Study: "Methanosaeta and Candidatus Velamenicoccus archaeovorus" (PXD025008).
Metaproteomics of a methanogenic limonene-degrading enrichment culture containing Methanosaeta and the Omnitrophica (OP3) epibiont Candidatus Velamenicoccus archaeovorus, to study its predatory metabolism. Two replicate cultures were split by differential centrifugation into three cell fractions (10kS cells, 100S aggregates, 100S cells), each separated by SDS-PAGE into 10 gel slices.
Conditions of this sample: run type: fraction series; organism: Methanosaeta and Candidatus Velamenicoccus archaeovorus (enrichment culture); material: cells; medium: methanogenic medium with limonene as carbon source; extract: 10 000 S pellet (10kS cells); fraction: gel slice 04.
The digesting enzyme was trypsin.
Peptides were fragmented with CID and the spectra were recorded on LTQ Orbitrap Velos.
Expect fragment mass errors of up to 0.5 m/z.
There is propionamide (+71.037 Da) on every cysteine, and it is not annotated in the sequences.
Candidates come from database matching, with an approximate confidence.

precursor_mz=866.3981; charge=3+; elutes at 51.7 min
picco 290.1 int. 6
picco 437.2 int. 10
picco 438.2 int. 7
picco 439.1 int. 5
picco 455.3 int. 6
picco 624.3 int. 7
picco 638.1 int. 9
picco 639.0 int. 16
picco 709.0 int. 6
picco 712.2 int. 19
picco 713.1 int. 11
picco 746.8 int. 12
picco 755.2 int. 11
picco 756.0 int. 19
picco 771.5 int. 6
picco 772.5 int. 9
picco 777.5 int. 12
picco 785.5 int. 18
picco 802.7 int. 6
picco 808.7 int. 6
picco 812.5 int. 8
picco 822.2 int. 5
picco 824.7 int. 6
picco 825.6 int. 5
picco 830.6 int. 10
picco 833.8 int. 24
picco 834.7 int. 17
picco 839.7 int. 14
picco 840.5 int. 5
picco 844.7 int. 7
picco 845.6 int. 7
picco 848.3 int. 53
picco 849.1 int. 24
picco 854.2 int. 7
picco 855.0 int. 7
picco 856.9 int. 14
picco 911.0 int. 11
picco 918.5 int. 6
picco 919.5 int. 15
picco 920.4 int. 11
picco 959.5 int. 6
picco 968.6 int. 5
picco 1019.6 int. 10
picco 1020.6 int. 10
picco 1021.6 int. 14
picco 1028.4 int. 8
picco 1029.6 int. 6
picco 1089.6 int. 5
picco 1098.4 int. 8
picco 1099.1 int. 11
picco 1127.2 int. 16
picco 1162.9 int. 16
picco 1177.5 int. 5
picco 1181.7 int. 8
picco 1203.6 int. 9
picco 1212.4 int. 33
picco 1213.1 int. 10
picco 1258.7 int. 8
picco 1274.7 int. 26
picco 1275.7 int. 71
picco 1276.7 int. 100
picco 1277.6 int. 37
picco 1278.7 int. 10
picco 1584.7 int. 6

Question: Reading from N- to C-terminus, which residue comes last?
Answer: Arginine, written R.

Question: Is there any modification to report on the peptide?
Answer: Yes. The peptide carries the following: oxidation on M6 and oxidation on M19.

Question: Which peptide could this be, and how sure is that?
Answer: NHSVQM[Oxidation]VDTPGYADFAADM[Oxidation]LGAVR
Reliability: 99%
Lower-ranked matches: none close

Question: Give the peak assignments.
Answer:
* 709.0 = b(13)++
* 777.5 = y(7)
* 785.5 = y(15)++
* 812.5 = b(7)
* 839.7 = b(15)++
* 848.3 = y(8)
* 849.1 = y(8) isotope
* 911.0 = b(17)++
* 919.5 = y(9)
* 959.5 = b(18)-H2O++
* 968.6 = b(18)++
* 1028.4 = b(9)
* 1089.6 = b(20)-H2O++
* 1098.4 = b(20)++
* 1127.2 = b(21)++
* 1162.9 = b(22)++
* 1181.7 = y(11)
* 1212.4 = b(23)++

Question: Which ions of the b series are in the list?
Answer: b7, b9, b13, b15, b17, b18, b20, b21, b22 and b23.

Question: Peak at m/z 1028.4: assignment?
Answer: At m/z 1028.4 the ion is b(9), which denotes the first 9 residues (NHSVQMVDT), charge 1+.

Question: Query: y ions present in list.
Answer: y7, y8, y9, y11 and y15.